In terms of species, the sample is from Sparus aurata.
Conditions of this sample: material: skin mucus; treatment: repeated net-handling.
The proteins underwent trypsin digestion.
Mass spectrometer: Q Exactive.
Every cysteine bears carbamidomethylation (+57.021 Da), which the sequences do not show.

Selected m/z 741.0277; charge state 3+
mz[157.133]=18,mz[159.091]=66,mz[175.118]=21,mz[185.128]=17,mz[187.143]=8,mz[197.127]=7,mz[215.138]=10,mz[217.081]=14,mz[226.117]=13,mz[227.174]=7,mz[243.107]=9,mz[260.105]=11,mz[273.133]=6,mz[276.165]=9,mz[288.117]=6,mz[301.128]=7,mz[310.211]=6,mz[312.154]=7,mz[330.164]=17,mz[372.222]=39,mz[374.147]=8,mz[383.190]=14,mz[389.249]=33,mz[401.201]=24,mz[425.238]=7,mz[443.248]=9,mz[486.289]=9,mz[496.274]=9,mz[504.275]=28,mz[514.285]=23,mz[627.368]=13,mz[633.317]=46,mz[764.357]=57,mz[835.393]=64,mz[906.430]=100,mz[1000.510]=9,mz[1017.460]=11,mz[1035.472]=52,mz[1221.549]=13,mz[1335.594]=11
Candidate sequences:
* LASEILMQNWEAAMEDLTR	very high
PTMs: none
Elemental formula: C95H153N25O32S2
Monoisotopic mass: 2220.0555 Da
Intensity explained: 97%
Bonds covered: 15 of 18
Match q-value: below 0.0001
Labelled peaks: 906.430 is y8; 159.091 is immonium W; 835.393 is y7; 764.357 is y6; 1035.472 is y9; 633.317 is y5; 372.222 is y3-NH3; 389.249 is y3; 504.275 is y4; 401.201 is b4; 514.285 is b5; 175.118 is y1; 157.133 is a2; 330.164 is int. SEI; 185.128 is b2; 217.081 is int. SE; 383.190 is b4-H2O; 1221.549 is y10; 627.368 is b6; 260.105 is int. MQ; 1017.460 is y9-H2O; 1335.594 is y11; 215.138 is int. LT; 243.107 is int. QN; 496.274 is b5-H2O; 443.248 is int. SEIL; 1000.510 is b9; 276.165 is y2; 486.289 is a5; 374.147 is int. MQN; 187.143 is int. LT-CO; 301.128 is int. NW; 197.127 is int. LT-H2O; 312.154 is int. SEI-H2O; 227.174 is int. IL; 288.117 is int. ASE; 273.133 is int. NW-CO